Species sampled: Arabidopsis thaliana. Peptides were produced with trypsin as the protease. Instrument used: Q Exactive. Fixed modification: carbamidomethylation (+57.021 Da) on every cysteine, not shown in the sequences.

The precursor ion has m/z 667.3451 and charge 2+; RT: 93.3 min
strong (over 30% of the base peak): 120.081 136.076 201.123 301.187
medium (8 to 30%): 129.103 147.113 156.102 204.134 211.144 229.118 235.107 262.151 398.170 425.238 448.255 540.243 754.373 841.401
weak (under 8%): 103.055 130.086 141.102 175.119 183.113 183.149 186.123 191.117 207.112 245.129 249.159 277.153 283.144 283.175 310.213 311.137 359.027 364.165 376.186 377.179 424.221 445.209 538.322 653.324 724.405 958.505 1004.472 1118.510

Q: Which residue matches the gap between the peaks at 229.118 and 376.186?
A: The interval measures 147.068 and matches phenylalanine (F), residue mass 147.068.

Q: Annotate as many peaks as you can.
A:
147.113	y1
204.134	y2
301.187	y3
448.255	y4
724.405	y6
958.505	y8
229.118	b2
376.186	b3
129.103	y1-H2O
130.086	y1-NH3
186.123	y2-H2O
283.175	y3-H2O
445.209	b4-H2O
201.123	a2
207.112	int. FS-CO
235.107	int. FS
245.129	int. FP
249.159	int. YL-CO
277.153	int. YL
283.144	int. FY-CO
311.137	int. FY
398.170	int. SFY
424.221	int. FYL
120.081	imm F
136.076	imm Y

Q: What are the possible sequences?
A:
* DIFSFYLFPGK (very high, 99%)